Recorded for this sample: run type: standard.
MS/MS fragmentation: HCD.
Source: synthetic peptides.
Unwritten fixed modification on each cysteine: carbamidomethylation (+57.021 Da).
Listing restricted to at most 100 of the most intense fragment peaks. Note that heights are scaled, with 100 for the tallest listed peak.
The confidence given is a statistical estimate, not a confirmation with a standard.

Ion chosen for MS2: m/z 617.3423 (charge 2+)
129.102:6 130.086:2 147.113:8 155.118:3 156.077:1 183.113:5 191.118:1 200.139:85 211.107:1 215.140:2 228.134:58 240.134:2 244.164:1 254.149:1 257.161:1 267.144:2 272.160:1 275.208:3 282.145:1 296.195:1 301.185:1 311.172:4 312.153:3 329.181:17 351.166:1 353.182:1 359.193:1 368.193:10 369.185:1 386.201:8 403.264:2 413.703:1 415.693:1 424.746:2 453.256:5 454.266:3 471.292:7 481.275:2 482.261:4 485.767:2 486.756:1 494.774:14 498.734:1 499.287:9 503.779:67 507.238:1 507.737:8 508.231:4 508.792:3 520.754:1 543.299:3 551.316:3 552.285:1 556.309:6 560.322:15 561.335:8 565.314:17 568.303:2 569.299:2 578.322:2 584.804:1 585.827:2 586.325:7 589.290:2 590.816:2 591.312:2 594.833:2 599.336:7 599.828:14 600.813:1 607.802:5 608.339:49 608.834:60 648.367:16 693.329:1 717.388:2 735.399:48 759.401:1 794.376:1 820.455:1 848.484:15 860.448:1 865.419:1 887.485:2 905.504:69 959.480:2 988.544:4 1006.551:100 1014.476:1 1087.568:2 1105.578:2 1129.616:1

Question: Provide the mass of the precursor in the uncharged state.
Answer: 1232.670 Da [(m/z − 1.00728) × 2].

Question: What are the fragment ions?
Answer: 147.113 = y1 +K; 275.208 = y2 +K; 403.264 = y3 +Q; 561.335 = y5 +GT; 648.367 = y6 +S; 735.399 = y7 +S; 848.484 = y8 +L; 424.746 = y8 2+; 905.504 = y9 +G; 453.256 = y9 2+; 1006.551 = y10 +T; 503.779 = y10 2+; 560.322 = y11 2+ +L; 228.134 = b2 +NL; 329.181 = b3 +T; 386.201 = b4 +G; 499.287 = b5 +L; 959.480 = b10; 1087.568 = b11 +K; 129.102 = y1-H2O; 130.086 = y1-NH3; 717.388 = y7-H2O; 988.544 = y10-H2O; 494.774 = y10-H2O 2+; 551.316 = y11-H2O 2+; 211.107 = b2-NH3; 311.172 = b3-H2O; 312.153 = b3-NH3; 368.193 = b4-H2O; 481.275 = b5-H2O; 482.261 = b5-NH3; 568.303 = b6-H2O; 200.139 = a2; 301.185 = a3; 471.292 = a5; 608.339 = precursor-H2O 2+; 608.834 = precursor-NH3 2+; 215.140 = LT internal; 254.149 = LTG-H2O internal; 257.161 = QK internal; 272.160 = LTG internal; 359.193 = TGLS internal

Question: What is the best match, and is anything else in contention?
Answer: NLTGLSSGTQKK 99%

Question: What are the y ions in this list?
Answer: y1, y2, y3, y5, y6, y7, y8, y9, y10 and y11.

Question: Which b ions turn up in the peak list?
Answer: b2, b3, b4, b5, b10 and b11.

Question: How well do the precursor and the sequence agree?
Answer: Using the theoretical m/z of 617.3435, one obtains an error of -2.0 ppm.